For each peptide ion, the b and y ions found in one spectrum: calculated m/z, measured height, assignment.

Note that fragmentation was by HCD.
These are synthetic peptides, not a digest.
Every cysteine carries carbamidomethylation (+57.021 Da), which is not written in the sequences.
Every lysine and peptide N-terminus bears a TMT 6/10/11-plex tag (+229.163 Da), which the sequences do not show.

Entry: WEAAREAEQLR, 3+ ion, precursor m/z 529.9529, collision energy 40
175.119 999 y(1)
288.203 107 y(2)
416.250 333 b(1)
422.237 95 b(5)++
486.765 107 y(8)++
522.283 333 y(9)++
545.304 571 y(4)
586.805 571 y(10)++
616.341 666 y(5)
650.828 345 b(9)++
687.366 214 b(4)
707.370 107 b(10)++
745.384 262 y(6)
901.485 36 y(7)

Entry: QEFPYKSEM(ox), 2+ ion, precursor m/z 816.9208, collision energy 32
166.053 30 y(1)
358.229 440 b(1)
487.271 999 b(2)
500.255 20 y(6)++
626.361 500 b(6)++
634.340 889 b(3)
669.877 320 b(7)++
731.393 90 b(4)
734.398 879 b(8)++
739.386 70 y(4)
894.456 200 b(5)
902.449 20 y(5)
999.502 330 y(6)
1146.570 120 y(7)
1251.714 20 b(6)
1275.613 80 y(8)

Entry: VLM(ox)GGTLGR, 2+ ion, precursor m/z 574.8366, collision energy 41
175.119 709 y(1)
232.140 120 y(2)
329.239 999 b(1)
345.224 200 y(3)
442.323 519 b(2)
446.272 50 y(4)
503.294 120 y(5)
560.315 430 y(6)
589.358 60 b(3)
646.380 30 b(4)
703.401 60 b(5)
707.350 20 y(7)
804.449 90 b(6)
820.435 30 y(8)

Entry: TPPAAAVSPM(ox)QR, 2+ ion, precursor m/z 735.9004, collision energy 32
175.119 70 y(1)
303.178 20 y(2)
331.218 999 b(1)
522.269 70 y(10)++
547.266 30 y(4)
570.795 899 y(11)++
596.361 30 b(4)
634.298 60 y(5)
667.398 40 b(5)
733.366 40 y(6)
738.435 60 b(6)
804.403 40 y(7)
837.503 80 b(7)
875.440 50 y(8)
924.535 120 b(8)
946.477 30 y(9)
1043.530 90 y(10)
1140.583 529 y(11)
1296.682 10 b(11)

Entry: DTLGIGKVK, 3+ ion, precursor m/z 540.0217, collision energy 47
345.197 999 b(1)
376.276 410 y(1)
445.315 60 y(4)++
446.245 230 b(2)
475.344 200 y(2)
501.857 30 y(5)++
530.368 80 y(6)++
559.329 100 b(3)
572.361 40 b(7)++
586.910 60 y(7)++
616.350 280 b(4)
637.434 100 y(8)++
729.434 60 b(5)
786.456 50 b(6)
889.624 40 y(4)